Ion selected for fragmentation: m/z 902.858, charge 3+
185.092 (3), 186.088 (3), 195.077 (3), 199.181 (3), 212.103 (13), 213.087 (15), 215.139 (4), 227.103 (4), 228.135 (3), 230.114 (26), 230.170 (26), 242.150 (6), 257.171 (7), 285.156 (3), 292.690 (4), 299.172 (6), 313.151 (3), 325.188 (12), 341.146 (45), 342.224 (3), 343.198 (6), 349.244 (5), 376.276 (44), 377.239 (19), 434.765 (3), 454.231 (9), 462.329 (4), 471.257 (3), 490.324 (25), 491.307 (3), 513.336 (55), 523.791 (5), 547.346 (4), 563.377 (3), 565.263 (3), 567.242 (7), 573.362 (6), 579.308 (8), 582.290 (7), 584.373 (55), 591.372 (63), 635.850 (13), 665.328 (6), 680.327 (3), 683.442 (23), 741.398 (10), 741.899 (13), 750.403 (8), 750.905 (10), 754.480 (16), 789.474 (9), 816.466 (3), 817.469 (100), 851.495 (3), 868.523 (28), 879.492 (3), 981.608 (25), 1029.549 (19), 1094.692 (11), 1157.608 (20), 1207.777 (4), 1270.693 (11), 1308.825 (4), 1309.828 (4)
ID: (+229.16)-FITPEPDQLQTLIINAVAHK(+229.16)
Confidence: high
Elemental formula: C119[13C]8H206N28[15N]2O34
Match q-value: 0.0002
Neutral mass: 2705.552 Da
Stretches of unproven order: P4-E5, P6-D7
Assignments:
817.469	b_5
591.372	b_3
584.373	y_3
513.336	y_2
341.146	int. PDQ
376.276	y_1
868.523	y_6
230.170	cleaved tag
230.114	int. QT
490.324	b_2
981.608	y_7
683.442	y_4
1157.608	b_8
377.239	b_1
1029.549	b_7
754.480	y_5
213.087	int. PD
212.103	int. QT-H2O
325.188	int. LQT-H2O
1094.692	y_8
1270.693	b_9
789.474	a_5
454.231	int. PDQL
582.290	int. PDQLQ
567.242	int. PEPDQ
257.171	y_2^2+
299.172	int. INA
242.150	int. QL
573.362	b_3-H2O
343.198	int. LQT
349.244	a_1
215.139	int. IT
462.329	a_2
227.103	int. PE
292.690	y_3^2+
1207.777	y_9
1309.828	y_10 iso1
1308.825	y_10
285.156	int. NAV
434.765	y_6^2+
228.135	int. IN
185.092	int. PD-CO
491.307	y_7^2+
186.088	int. NA
342.224	y_4^2+
563.377	a_3
471.257	int. QLQT
851.495	y_6-NH3
680.327	int. PEPDQL

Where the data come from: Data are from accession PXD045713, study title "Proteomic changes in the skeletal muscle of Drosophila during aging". Organism of origin: Drosophila melanogaster. Sample conditions: run type: fraction series; strain: w1118; material: thorax (skeletal muscle), male; mixed conditions: age 1 week and 8 weeks; fraction: 12. Digestion protease: trypsin. The instrument in this experiment was Orbitrap Fusion; ions were fragmented by HCD.